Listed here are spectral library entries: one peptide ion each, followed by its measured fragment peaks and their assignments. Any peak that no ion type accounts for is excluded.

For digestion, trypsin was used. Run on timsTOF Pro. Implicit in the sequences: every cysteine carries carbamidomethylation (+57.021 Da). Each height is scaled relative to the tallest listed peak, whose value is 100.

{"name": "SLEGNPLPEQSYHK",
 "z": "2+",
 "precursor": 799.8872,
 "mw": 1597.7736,
 "Mz": [330.161,447.227,483.213,484.205,501.232,534.266,598.283,635.306,690.819,694.329,699.838,711.365,888.414,1098.547],
 "intensity": [18,11,17,16,17,29,24,12,12,10,21,23,100,77],
 "ann": ["b3","y3","b5-H2O","b5-NH3","b5","y4","b6","y11^2+","y12-H2O^2+","b7-NH3","y12^2+","b7","y7","y9"]}
Est. probability: 0.99

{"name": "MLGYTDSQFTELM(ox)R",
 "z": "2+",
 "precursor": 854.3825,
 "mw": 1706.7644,
 "Mz": [302.149,435.238,564.277,647.303,665.326,681.283,723.321,780.355,812.389,845.892,1027.493,1142.516,1243.536],
 "intensity": [66,22,20,16,19,72,21,19,100,23,36,28,16],
 "ann": ["b3","y3","y4","y5-H2O","y5","b6","y12-H2O^2+","y13-NH3^2+","y6","prec-NH3^2+","y8","y9","y10"]}
Est. probability: 0.99

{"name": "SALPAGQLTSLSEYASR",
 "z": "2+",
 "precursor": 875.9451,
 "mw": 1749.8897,
 "Mz": [333.186,354.171,440.248,467.255,496.246,497.261,625.323,712.312,731.858,738.404,740.365,740.868,796.908,825.414,867.429,895.403,912.445,1013.484,1126.565],
 "intensity": [6,5,8,7,4,7,12,15,8,9,99,100,30,4,4,4,4,14,12],
 "ann": ["y3","int(PAGQ)","b5","int(PAGQL)","y4","b6","b7","y6","y14-NH3^2+","b8","y14^2+","y14^2+ 13C","y15^2+","y7","prec-NH3^2+","y8-NH3","y8","y9","y10"]}
Est. probability: 0.99

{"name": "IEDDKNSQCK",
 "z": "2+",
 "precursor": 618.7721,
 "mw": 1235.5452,
 "Mz": [307.141,440.204,473.183,497.709,505.197,522.226,562.231,601.270,609.767,610.263,636.263,697.313,698.288,715.321,747.344,764.365,802.349,930.407,976.397,994.416,1106.441,1123.455],
 "intensity": [12,11,10,38,11,24,96,10,8,40,51,11,10,9,9,39,12,18,9,100,8,22],
 "ann": ["y2","y7^2+","b4","y8^2+","y4-NH3","y4","y9^2+","b5","prec-H2O^2+","prec-NH3^2+","y5","b6-H2O","b6-NH3","b6","y6-NH3","y6","b7","b8","y8-H2O","y8","y9-NH3","y9"]}
Est. probability: 0.99